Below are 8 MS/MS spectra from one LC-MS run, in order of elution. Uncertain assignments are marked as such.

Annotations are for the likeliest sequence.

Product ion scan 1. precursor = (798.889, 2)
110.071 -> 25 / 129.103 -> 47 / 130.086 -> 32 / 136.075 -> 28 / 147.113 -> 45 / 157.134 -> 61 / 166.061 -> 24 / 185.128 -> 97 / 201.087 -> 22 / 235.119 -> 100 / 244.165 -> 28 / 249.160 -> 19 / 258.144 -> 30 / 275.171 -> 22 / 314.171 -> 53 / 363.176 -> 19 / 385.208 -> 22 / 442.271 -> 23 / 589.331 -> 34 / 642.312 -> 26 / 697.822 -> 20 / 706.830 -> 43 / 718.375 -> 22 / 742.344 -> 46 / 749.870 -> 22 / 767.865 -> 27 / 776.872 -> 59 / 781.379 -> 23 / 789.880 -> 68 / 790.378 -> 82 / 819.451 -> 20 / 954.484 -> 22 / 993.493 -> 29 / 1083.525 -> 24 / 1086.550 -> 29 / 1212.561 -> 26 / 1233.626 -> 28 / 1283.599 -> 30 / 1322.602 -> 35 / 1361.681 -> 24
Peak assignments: {"b2": 185.128, "prec-NH3++": 790.378, "prec-H2O++": 789.880, "a2": 157.134, "b3": 314.171, "y1-H2O": 129.103, "y13++": 742.344, "y1": 147.113, "y12++": 706.830, "b12": 1322.602, "y5": 589.331, "y1-NH3": 130.086, "y11": 1283.599, "y2-NH3": 258.144, "y10": 1212.561, "y11++": 642.312, "y9": 1083.525, "y2": 275.171, "b4": 385.208, "y8": 954.484, "int AE": 201.087, "y12-H2O++": 697.822}
Leading candidate: LAEAEETIESLNQK plus a sodium ion in place of a proton (+21.982 Da), site not determined
How sure: highly likely, 90%
Protein: Myosin heavy chain, muscle (PSYICH_LOCUS1747, A0A9P0CBR1) | Species: Psylliodes chrysocephalus | Measured neutral mass: 1595.763 Da

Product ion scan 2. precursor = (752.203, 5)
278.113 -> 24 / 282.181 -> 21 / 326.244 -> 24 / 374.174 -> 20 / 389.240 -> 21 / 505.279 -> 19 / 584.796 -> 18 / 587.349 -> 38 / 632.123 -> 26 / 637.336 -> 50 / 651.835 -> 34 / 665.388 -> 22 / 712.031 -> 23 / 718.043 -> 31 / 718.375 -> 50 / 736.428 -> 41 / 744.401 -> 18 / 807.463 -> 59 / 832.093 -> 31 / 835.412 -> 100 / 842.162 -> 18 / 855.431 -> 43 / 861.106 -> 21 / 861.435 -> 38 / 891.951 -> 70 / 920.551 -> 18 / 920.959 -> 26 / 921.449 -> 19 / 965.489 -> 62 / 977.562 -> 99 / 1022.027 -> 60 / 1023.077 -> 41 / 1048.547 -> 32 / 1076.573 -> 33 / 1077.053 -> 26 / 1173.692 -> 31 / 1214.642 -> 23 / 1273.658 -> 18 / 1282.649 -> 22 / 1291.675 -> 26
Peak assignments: {"y9": 977.562, "y7": 807.463, "b20+++": 718.375, "y6": 736.428, "y11++": 587.349, "b24+++": 861.435, "b19++": 1048.547, "y11": 1173.692, "b20++": 1077.053, "y34+++": 1214.642, "y5": 665.388, "b24-H2O++": 1282.649, "y3": 389.240, "y8": 920.551}
Leading candidate: LKEN[Deamidated]GYLHEQATKPDTLGVGINDSPVGLAAYILEK picked at isotope +2
How sure: about even, 50%
Not ruled out: LKENGYLHEQATKPDTLGVGINDSPVGLAAYILEK picked at isotope +3 - less likely, 35%; another sequence or form - less likely, 15%
The extra dalton could be deamidation or an isotope peak.
Protein: microsomal epoxide hydrolase (PSYICH_LOCUS11403, A0A9P0GHE1) | Species: Psylliodes chrysocephalus | Measured neutral mass: 3755.979 Da (M+2 peak)

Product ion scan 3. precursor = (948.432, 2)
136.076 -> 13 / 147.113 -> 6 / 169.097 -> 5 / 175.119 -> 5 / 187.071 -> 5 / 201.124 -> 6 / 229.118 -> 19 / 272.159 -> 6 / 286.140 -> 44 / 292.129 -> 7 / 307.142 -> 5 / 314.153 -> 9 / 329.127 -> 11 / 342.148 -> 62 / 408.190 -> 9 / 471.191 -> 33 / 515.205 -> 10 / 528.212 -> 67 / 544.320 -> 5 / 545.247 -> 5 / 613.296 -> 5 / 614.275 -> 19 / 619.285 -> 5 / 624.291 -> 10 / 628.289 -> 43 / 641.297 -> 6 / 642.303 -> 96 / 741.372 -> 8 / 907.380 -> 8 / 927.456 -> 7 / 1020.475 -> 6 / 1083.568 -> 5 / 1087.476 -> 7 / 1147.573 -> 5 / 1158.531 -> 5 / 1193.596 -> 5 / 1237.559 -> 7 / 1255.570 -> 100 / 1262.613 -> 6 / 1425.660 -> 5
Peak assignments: {"y10": 1255.570, "y5": 642.303, "b5": 528.212, "b3": 342.148, "int VEG": 286.140, "y10++": 628.289, "b4": 471.191, "int VE": 229.118, "int PAC[Carbamidomethyl]WV": 614.275, "int PAC[Carbamidomethyl]": 329.127, "int PAC[Carbamidomethyl]W": 515.205, "y5-H2O": 624.291, "y3": 408.190, "a3": 314.153, "y6": 741.372, "y8": 1087.476, "y7": 927.456, "y10-H2O": 1237.559, "y1": 147.113, "int VE-CO": 201.124, "b6": 641.297, "int EG": 187.071, "y4": 545.247, "y2": 307.142, "y10-H2O++": 619.285, "int PA": 169.097}
Leading candidate: C[Pyro-carbamidomethyl]VVEGIPAC[Carbamidomethyl]WVPHTC[Carbamidomethyl]K
How sure: more likely than not, 70%
Not ruled out: another sequence or form - less likely, 30%
Measured neutral mass: 1894.849 Da

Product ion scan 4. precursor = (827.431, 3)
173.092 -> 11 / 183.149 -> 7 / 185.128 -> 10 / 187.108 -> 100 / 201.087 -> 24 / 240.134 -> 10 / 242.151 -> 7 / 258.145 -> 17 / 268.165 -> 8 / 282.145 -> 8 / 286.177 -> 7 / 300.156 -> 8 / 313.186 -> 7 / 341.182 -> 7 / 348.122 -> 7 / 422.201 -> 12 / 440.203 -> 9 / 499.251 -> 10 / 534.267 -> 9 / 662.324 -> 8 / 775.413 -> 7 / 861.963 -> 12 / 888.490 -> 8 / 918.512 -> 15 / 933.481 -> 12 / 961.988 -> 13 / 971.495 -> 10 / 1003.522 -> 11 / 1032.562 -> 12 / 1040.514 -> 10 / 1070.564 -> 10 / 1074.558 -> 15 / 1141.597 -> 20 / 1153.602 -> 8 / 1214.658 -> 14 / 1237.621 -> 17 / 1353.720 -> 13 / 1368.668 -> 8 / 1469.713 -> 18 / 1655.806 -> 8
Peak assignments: {"b2": 201.087, "y12": 1469.713, "y10": 1237.621, "int VGT": 258.145, "y9": 1074.558, "y17++": 961.988, "y16++": 933.481, "y8": 1003.522, "a2": 173.092, "int VGT-H2O": 240.134, "y4": 534.267, "y11": 1368.668, "int GPI": 268.165, "b3-H2O": 282.145, "b3": 300.156, "y14": 1655.806, "y7": 888.490, "y5": 662.324, "y6": 775.413}
Leading candidate: EAVGTVGPISVTMYADLLQSYHK picked at isotope +1
How sure: highly likely, 90%
Calculated monoisotopic mass: 2478.2465 Da | Backbone bonds with an ion: 14 of 22 | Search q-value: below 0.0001 | Protein: Uncharacterized protein (PSYICH_LOCUS13897, A0A9P0D9J3) | Species: Psylliodes chrysocephalus | Measured neutral mass: 2479.271 Da (M+1 peak)

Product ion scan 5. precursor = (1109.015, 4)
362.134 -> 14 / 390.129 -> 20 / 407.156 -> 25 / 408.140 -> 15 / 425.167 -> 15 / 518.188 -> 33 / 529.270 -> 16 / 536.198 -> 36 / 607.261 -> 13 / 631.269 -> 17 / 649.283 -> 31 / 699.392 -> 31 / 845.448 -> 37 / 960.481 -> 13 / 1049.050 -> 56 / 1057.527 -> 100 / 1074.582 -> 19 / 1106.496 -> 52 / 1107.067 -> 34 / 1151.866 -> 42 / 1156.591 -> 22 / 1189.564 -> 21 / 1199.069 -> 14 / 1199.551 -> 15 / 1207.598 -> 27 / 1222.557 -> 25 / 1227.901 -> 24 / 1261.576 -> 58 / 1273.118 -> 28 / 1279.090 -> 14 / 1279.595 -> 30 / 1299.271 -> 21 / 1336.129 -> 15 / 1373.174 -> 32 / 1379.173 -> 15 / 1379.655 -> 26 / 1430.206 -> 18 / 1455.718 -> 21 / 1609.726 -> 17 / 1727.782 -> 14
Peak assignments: {"y10": 1057.527, "y34+++": 1261.576, "y19++": 1049.050, "y31+++": 1151.866, "y8": 845.448, "b4": 536.198, "b4-H2O": 518.188, "y25++": 1373.174, "b5": 649.283, "y13++": 699.392, "y23++": 1273.118, "y22++": 1207.598, "int DYQ": 407.156, "y33+++": 1227.901, "y11": 1156.591, "y32+++": 1189.564, "y35+++": 1299.271, "b3-H2O": 390.129, "b5-H2O": 631.269, "y10++": 529.270, "b3": 408.140, "y22-NH3++": 1199.069, "b30-NH3++": 1727.782, "y9": 960.481}
Leading candidate: EDYQLTDISDDDYLSLMSDN[Deamidated]GELREDLKVPDGEVGSQLR picked at isotope +2
How sure: highly likely, 90%
Calculated monoisotopic mass: 4430.0231 Da | Backbone bonds with an ion: 15 of 38 | Protein: Eukaryotic translation initiation factor 5A (PSYICH_LOCUS9746, A0A9P0GHB2) | Species: Psylliodes chrysocephalus | Measured neutral mass: 4432.031 Da (M+2 peak)

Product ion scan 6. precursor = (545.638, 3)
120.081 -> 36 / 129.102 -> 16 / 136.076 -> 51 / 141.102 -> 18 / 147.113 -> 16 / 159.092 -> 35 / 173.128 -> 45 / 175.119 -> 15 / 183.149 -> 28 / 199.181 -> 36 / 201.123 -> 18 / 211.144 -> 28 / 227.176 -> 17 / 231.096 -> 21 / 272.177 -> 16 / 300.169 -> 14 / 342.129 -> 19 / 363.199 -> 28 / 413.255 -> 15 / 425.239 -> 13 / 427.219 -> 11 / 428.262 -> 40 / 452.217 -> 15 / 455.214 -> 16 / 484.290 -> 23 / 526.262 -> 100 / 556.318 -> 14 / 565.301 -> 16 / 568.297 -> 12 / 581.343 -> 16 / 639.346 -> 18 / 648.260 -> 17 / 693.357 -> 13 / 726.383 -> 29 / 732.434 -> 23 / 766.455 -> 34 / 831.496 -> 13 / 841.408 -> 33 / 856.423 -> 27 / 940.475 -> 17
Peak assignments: {"y4": 526.262, "immonium Y": 136.076, "int SI-CO": 173.128, "a2": 199.181, "immonium W": 159.092, "y7": 841.408, "y6": 726.383, "int PI-CO": 183.149, "int PI": 211.144, "y3": 363.199, "b4": 484.290, "int SI": 201.123, "y5": 639.346, "b2": 227.176, "y8": 940.475, "int LW-CO": 272.177, "b5": 581.343, "y1": 175.119, "b3": 413.255, "int LW": 300.169, "int PIVD": 425.239}
Leading candidate: LLWAPIVDSIYSTR picked at isotope +1
How sure: almost certain, 99%
Calculated monoisotopic mass: 1632.8875 Da | Backbone bonds with an ion: 11 of 13 | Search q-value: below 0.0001 | Protein: Acetyl-coenzyme A transporter 1 (PSYICH_LOCUS9192, A0A9P0CXT5) | Species: Psylliodes chrysocephalus | Measured neutral mass: 1633.892 Da (M+1 peak)

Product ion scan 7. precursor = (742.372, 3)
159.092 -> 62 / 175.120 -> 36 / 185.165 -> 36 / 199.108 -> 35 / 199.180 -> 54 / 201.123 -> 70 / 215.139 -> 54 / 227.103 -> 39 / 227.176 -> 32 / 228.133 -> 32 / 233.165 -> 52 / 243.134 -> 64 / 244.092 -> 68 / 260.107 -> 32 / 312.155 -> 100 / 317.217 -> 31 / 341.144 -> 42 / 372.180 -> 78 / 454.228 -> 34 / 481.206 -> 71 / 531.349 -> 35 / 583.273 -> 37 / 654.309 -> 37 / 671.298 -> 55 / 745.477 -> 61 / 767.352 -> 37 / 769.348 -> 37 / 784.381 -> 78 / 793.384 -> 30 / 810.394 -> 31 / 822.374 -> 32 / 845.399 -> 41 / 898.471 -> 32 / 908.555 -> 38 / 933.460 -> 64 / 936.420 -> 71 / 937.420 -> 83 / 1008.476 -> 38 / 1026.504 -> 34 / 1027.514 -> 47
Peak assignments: {"b2": 244.092, "y7": 745.477, "y8": 908.555, "b5": 583.273, "y5": 531.349, "b4": 454.228, "y3": 317.217, "b7": 810.394, "b7-NH3": 793.384}
Leading candidate: ENLPENLFDDEYTLTLAVK picked at isotope +1
How sure: highly likely, 90%
Calculated monoisotopic mass: 2223.0947 Da | Backbone bonds with an ion: 8 of 18 | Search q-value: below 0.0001 | Protein: NTF2 domain-containing protein (PSYICH_LOCUS7055, A0A9P0G897) | Species: Psylliodes chrysocephalus | Measured neutral mass: 2224.094 Da (M+1 peak)

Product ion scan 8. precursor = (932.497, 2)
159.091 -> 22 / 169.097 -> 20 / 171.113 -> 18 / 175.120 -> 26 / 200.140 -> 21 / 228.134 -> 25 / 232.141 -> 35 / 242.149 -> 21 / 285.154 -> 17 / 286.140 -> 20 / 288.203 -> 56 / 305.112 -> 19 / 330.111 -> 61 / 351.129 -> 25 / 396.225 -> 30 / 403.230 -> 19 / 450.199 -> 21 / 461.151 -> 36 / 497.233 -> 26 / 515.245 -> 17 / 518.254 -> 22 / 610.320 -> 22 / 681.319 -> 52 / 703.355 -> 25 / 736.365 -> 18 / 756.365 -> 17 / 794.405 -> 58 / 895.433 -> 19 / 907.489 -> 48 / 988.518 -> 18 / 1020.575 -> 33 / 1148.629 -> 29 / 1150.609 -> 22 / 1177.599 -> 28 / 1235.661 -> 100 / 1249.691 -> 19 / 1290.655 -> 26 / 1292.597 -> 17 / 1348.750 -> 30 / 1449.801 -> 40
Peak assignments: {"y10": 1235.661, "y6": 794.405, "y2": 288.203, "y5": 681.319, "y7": 907.489, "y12": 1449.801, "y8": 1020.575, "y11": 1348.750, "y9": 1148.629, "b5-H2O": 497.233, "y1": 175.120, "b6-H2O": 610.320, "y4": 518.254, "int LQ": 242.149, "b3": 286.140, "y3": 403.230, "int GL": 171.113, "b5": 515.245}
Leading candidate: N[Deamidated]GLQTLSQLIIYDDLR picked at isotope +1
How sure: highly likely, 90%
Calculated monoisotopic mass: 1861.9785 Da | Backbone bonds with an ion: 13 of 15 | Protein: Beta-hexosaminidase (PSYICH_LOCUS8899, A0A9P0GGE2) | Species: Psylliodes chrysocephalus | Measured neutral mass: 1862.979 Da (M+1 peak)

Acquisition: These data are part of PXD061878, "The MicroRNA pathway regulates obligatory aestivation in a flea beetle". The biological material was derived from Psylliodes chrysocephalus. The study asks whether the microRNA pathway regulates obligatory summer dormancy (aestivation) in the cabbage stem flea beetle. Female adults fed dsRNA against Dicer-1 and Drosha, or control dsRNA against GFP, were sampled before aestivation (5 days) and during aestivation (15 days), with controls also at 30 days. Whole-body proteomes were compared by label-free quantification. Sample details: material: whole body, adult females (pool of 4). Digested with trypsin. Fragment spectra were generated by HCD and measured on Q Exactive.